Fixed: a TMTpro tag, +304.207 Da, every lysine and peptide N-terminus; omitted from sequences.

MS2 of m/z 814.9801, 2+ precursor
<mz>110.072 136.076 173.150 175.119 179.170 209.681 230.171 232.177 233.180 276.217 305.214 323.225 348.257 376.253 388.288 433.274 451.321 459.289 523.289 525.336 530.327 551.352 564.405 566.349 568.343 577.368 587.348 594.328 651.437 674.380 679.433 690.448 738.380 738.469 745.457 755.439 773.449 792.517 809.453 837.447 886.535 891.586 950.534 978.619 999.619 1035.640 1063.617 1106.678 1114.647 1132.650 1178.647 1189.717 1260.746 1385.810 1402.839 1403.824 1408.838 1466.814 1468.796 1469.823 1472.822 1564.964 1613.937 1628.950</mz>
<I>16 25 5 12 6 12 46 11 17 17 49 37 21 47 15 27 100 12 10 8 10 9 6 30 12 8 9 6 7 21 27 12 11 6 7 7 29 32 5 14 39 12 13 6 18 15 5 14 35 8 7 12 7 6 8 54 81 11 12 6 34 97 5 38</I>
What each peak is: 451.321 -> y1 +K, 566.349 -> y2 +D, 679.433 -> y3 +L, 792.517 -> y4 +L, 891.586 -> y5 +V, 978.619 -> y6 +S, 1035.640 -> y7 +G, 1106.678 -> y8 +A, 376.253 -> b1 +A, 523.289 -> b2 +M[Oxidation], 594.328 -> b3 +A, 738.380 -> b5 +GS, 837.447 -> b6 +V, 950.534 -> b7 +L, 1063.617 -> b8 +L, 1178.647 -> b9 +D, 1189.717 -> y9-CH4SO, 459.289 -> b2-CH4SO, 530.327 -> b3-CH4SO, 587.348 -> b4-CH4SO, 674.380 -> b5-CH4SO, 773.449 -> b6-CH4SO, 886.535 -> b7-CH4SO, 999.619 -> b8-CH4SO, 1114.647 -> b9-CH4SO, 348.257 -> a1, 809.453 -> a6, 1628.950 -> prec, 305.214 -> cleaved tag
Sequences that fit:
1. AM[Oxidation]AGSVLLDK, probability 0.99
PTMs: oxidation on M2
Chemical formula: C59[13C]14H127N13[15N]4O21S
Theoretical neutral mass: 1627.9464 Da
Precursor error: -0.5 ppm
Explained intensity: 50%
Taxon: Homo sapiens
Residues whose order the peaks leave open: none

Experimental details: The sample is from Homo sapiens. Digest: trypsin. The instrument was Q Exactive HF-X. Processing: isotope clusters collapsed and converted to charge 1; other peaks left as measured.